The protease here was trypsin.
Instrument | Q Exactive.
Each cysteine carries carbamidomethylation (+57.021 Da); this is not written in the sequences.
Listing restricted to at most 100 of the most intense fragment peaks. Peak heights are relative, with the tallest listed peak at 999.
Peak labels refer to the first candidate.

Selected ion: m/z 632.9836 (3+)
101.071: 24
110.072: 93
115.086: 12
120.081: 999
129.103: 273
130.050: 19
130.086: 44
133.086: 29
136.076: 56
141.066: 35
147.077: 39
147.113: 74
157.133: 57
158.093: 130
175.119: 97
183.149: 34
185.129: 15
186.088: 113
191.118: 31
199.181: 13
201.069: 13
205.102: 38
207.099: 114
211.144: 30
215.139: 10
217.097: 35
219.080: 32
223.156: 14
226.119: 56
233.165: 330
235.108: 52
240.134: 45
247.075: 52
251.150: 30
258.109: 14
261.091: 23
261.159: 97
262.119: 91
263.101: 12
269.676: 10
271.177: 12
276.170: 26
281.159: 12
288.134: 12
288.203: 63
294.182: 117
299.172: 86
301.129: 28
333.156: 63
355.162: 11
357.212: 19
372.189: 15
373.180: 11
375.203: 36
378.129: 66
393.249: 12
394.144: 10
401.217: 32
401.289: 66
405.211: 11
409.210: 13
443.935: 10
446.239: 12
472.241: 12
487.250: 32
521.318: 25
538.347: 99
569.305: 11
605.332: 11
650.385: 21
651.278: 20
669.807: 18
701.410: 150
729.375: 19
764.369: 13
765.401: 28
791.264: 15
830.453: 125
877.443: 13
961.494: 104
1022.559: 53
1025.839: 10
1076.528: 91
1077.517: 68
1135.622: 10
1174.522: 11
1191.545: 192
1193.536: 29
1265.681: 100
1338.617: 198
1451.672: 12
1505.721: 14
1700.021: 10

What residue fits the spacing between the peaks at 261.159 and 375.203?
A gap of 114.044 fits asparagine (N), residue mass 114.043.

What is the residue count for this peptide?
Its length is 15 residues.

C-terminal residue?
Arginine, R.

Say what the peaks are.
120.08: imm(F)
233.17: a(2)
1338.62: y(10)
1191.55: y(9)
701.41: y(5)
158.09: y(1)-NH3
830.45: y(6)
186.09: internal-NA
961.49: y(7)
538.35: y(4)
261.16: b(2)
175.12: y(1)
110.07: imm(H)
262.12: internal-FN
1076.53: y(8)
299.17: internal-NAL
378.13: internal-FDD
401.29: y(3)
288.20: y(2)
333.16: internal-FNA
157.13: internal-AL-CO
136.08: imm(Y)
235.11: internal-FD-CO
375.20: b(3)
251.15: internal-HI
301.13: internal-YH
521.32: y(4)-NH3
261.09: internal-ME
669.81: y(10)++
185.13: internal-AL
1505.72: y(12)-NH3
223.16: internal-HI-CO
446.24: b(4)
263.10: internal-FD
472.24: y(7)-H2O++
271.18: y(2)-NH3
1174.52: y(9)-NH3
269.68: y(4)++

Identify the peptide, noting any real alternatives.
- LFNALFDDMEYHILR (prob. 0.99)
Likely also present: MDFKELIGSLDKLDFK, charge 3, m/z 633.67; its peaks: y(1) 147.11, b(2) 247.08, y(2) 294.18, b(3) 394.14, y(3) 409.21, y(5) 650.39, b(5) 651.28, b(6) 764.37, b(7) 877.44, y(9) 1022.56